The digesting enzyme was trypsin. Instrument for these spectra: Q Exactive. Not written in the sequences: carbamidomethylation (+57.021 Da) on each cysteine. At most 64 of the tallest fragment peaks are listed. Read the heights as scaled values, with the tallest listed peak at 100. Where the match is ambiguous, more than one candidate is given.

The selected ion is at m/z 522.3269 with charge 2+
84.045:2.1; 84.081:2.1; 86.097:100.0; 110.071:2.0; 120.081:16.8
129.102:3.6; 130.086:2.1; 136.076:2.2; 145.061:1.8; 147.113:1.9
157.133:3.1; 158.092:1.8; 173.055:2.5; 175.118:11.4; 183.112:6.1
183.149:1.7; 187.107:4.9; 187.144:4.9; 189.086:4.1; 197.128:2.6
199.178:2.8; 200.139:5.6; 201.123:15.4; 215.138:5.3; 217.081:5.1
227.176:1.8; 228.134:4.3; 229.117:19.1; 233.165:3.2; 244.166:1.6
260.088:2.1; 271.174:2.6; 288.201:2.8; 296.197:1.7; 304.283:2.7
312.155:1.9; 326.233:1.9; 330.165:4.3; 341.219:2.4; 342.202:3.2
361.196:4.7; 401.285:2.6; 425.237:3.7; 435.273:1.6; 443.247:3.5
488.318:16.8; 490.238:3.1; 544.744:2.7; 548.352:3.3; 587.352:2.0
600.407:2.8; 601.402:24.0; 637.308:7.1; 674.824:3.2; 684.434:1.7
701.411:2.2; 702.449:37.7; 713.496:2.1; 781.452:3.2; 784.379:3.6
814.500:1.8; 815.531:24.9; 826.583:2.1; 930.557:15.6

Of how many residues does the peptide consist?
9 amino acid residues.

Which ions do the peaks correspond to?
175.118 -> y1 +R, 288.201 -> y2 +I, 401.285 -> y3 +L, 488.318 -> y4 +S, 601.402 -> y5 +L, 702.449 -> y6 +T, 815.531 -> y7 +I, 930.557 -> y8 +D, 229.117 -> b2 +ID, 342.202 -> b3 +I, 443.247 -> b4 +T, 158.092 -> y1-17, 271.174 -> y2-17, 684.434 -> y6-18, 425.237 -> b4-18, 201.123 -> a2, 187.144 -> IT-28 internal, 197.128 -> IT-18 internal, 199.178 -> LI-28 internal, 215.138 -> IT internal, 227.176 -> LI internal, 312.155 -> DIT-18 internal, 330.165 -> DIT internal, 86.097 -> Imm-L/I

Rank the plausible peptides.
{"IDITLSLIR": "very strong"}

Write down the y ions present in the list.
y1, y2, y3, y4, y5, y6, y7 and y8.

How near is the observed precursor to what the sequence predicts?
The deviation from the calculated m/z of 522.3266 is +0.6 ppm.

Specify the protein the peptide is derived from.
Putative 26s proteasome regulatory complex subunit (TGGT1_238180, S7URU8), residues 168 to 176.